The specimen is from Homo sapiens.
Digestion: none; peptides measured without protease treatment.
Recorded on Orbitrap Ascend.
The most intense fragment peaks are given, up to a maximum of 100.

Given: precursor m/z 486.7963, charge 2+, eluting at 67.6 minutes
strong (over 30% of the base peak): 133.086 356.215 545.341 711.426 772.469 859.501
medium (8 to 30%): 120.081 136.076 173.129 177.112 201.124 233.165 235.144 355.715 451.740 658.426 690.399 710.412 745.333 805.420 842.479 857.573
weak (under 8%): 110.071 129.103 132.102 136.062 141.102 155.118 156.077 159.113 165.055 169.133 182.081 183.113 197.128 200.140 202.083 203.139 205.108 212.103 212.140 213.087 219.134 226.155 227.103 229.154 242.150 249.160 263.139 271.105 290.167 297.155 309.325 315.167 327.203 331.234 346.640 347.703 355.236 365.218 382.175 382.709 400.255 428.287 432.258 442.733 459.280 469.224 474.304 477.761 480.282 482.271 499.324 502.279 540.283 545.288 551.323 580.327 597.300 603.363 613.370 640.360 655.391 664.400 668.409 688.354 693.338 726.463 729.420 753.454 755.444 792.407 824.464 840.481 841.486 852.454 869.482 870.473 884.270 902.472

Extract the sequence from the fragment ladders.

Since the precursor at m/z 486.7963 has charge 2+, its neutral mass is 971.578 Da.

Here is the y series, read from the C-terminus and starting from water plus a proton (19.018):
y1 132.102: +113.084 = L/I
y2 219.134: +87.032 = S
y4 474.304: +255.170 = a gap consistent with R + V
y5 545.341: +71.037 = A
y6 658.426: +113.085 = L/I
y7 772.469: +114.043 = N
y8 859.501: +87.032 = S
Difference between MH+ and the last y ion: 113.08 = L/I

b ladder, read from the N-terminal end, beginning with a proton (1.007):
b2 201.124: +200.117 = a gap consistent with L/I + S, or T + V
b3 315.167: +114.043 = N
b(n) 655.391: +340.224 = a gap (residues unknown)
b(n) 841.486: +186.095 = a gap consistent with W, or S + V
Mass difference, last b ion to MH+ minus H2O: 113.09 = L/I

Between the cleavages of b 655.391 and y 474.304, by the precursor mass: 156.10 = R
Between the cleavages of b 655.391 and y 219.134, by the precursor mass: 99.07 = V

The matching sequence is ISNIARVSL, which has a calculated mass of 971.576 Da. The mass differences alone cannot distinguish L from I.

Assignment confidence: confident
Peaks accounted for: {"132.102": "y1", "173.129": "a2", "183.113": "b2-H2O", "201.124": "b2", "202.083": "internal SN", "219.134": "y2", "297.155": "b3-H2O", "315.167": "b3", "474.304": "y4", "545.341": "y5", "655.391": "b6", "658.426": "y6", "755.444": "y7-NH3", "772.469": "y7", "824.464": "b8-NH3", "841.486": "b8", "842.479": "y8-NH3", "859.501": "y8"}